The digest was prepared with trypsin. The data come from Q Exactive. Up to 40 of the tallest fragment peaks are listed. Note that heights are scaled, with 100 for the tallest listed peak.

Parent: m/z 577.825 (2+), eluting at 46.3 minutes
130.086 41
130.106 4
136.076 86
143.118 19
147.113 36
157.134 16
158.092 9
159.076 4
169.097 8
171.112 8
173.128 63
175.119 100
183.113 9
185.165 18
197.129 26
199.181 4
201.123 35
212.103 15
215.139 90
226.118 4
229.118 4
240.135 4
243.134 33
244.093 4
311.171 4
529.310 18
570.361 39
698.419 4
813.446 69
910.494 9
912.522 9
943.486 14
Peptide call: ELVDGAPNVIK (secure, 99%)
PTMs: none; Chemical formula: C51H87N13O17; Calculated monoisotopic mass: 1153.6343 Da; Bond coverage: 5 of 10; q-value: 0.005
Fragment ions:
215.139	a2+
813.446	y8+
130.086	y1-NH3+
570.361	y5+
147.113	y1+
243.134	b2+
912.522	y9+
311.171	int. PNV
226.118	int. GAP
244.093	int. DGA
698.419	y7+